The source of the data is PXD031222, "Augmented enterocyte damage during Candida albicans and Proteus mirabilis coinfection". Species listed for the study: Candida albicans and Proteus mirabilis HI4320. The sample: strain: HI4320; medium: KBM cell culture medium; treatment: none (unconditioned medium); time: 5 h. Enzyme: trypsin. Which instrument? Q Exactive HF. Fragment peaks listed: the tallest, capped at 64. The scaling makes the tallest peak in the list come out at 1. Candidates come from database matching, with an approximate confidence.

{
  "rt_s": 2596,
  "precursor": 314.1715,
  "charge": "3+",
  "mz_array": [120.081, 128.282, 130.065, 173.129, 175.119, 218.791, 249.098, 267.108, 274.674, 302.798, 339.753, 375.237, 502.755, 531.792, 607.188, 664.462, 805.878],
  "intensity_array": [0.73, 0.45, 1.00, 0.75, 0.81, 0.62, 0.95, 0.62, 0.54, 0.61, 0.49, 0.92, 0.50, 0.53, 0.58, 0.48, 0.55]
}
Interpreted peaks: {"175.12": "y1", "375.24": "y3", "267.11": "b2", "249.10": "b2-H2O"}
Sequence: EHWISIR, 85% / anything else, 15%
Mass error: +0.0 ppm
Intensity explained: 30%
Backbone bonds with an ion: 3 of 6
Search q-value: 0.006
Protein: MmcQ/YjbR family DNA-binding protein (PMI0987, B4EVL1)
Organism: Proteus mirabilis
Neutral mass: 939.493 Da